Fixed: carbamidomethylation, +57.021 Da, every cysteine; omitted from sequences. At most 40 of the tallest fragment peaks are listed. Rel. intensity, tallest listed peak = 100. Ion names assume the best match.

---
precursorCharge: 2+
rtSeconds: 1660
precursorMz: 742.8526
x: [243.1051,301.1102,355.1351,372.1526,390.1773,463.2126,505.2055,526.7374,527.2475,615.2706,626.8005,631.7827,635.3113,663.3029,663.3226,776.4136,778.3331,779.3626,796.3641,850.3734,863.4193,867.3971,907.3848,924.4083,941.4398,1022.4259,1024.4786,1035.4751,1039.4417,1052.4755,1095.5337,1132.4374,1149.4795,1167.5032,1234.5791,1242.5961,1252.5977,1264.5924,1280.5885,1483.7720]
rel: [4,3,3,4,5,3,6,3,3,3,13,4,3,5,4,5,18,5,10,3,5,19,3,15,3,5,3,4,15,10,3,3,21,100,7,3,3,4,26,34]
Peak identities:
b3 243.1051
int. AGQD 372.1526
b4 390.1773
b5 505.2055
b10++ 526.7374
b12-H2O++ 631.7827
b7 796.3641
b8-NH3 850.3734
b8 867.3971
b9-NH3 907.3848
b9 924.4083
a10 1024.4786
b10 1052.4755
y10 1095.5337
b11-H2O 1149.4795
b11 1167.5032
y11 1242.5961
a12 1252.5977
b12 1280.5885
First choice: GANFDKYAGQDIVS (99%)
Modified residues: none
Formula: C65H97N17O23
Calculated monoisotopic mass: 1483.6943 Da
Precursor error: -2.5 ppm
Intensity explained: 62%
Cleavages seen: 9 of 13
Measured neutral mass: 1483.691 Da
Residues whose order the peaks leave open: G1-N3, K6-Y7, V13-S14

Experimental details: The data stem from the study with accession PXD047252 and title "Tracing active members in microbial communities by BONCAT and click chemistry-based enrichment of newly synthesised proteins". Species listed for the study: Saccharomyces cerevisiae and Escherichia coli str. K-12 substr. W3110. Sample details: extract: newly synthesised protein eluate (amino acid-blocked streptavidin beads). The digesting enzyme was trypsin. MS/MS acquired on Bruker Daltonics timsTOF series.